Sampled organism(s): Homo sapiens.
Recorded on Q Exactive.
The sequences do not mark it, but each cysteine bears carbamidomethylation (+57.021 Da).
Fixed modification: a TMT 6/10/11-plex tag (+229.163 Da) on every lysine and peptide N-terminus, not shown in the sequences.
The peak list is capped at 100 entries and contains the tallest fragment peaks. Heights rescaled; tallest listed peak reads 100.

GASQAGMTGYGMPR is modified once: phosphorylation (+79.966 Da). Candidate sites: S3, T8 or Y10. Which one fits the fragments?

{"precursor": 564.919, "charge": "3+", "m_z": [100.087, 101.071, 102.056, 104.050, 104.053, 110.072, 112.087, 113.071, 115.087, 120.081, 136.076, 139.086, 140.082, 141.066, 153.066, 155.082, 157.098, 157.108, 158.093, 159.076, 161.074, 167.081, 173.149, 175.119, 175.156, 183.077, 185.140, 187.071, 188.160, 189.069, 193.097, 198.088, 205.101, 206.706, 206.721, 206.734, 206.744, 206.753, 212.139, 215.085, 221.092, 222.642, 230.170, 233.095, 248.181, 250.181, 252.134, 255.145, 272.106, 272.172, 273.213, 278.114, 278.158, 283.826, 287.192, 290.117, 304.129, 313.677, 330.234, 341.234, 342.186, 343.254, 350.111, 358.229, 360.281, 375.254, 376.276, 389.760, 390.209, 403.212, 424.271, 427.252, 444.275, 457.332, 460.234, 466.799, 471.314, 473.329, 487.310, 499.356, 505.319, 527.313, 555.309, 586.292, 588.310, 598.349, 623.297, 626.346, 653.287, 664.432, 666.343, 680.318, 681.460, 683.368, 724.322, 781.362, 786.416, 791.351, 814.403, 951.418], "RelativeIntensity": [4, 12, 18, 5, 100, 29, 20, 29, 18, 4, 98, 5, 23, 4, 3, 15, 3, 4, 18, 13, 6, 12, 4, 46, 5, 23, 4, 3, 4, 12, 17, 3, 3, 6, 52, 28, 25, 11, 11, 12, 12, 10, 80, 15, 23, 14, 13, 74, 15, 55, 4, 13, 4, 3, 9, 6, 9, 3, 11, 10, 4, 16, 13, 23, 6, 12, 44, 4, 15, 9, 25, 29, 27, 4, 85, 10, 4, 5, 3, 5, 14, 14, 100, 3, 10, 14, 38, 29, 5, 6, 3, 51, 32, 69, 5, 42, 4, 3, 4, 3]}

With the modification on S3 there is a fit to b4 at 653.287 and b5 at 724.322; with it on T8 there is not. The ion evidence from y5 at 623.297, b4 at 653.287 and y6 at 680.318 matches a modified S3 and not a modification on Y10. S3 bears the modification, and the peptide is GAS(ph)QAGMTGYGMPR.

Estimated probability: 99%
Peak identities: b4-H3PO4 = 555.31 | imm M = 104.05 | imm Y = 136.08 | y4 = 460.23 | cleaved tag = 230.17 | y2-NH3 = 255.15 | b6-H3PO4 = 683.37 | y2 = 272.17 | y6 = 680.32 | y1 = 175.12 | y5 = 623.30 | b3-H3PO4 = 427.25 | b5-H3PO4 = 626.35 | b2 = 358.23 | imm R-NH3 = 112.09 | y1-NH3 = 158.09 | internal-GY-CO = 193.10 | internal-GMT-H2O = 272.11 | internal-MT = 233.10 | internal-GYG = 278.11 | internal-TG = 159.08 | internal-GM = 189.07 | imm Q = 101.07 | internal-GY = 221.09 | internal-MT-H2O = 215.09 | a2 = 330.23 | b1 = 287.19 | y3 = 403.21 | internal-GMT = 290.12 | internal-GM-CO = 161.07 | b4 = 653.29 | b5 = 724.32 | internal-TG-H2O = 141.07 | b7-H3PO4 = 814.40 | y1-H2O = 157.11 | internal-MT-CO = 205.10 | y9-H2O = 951.42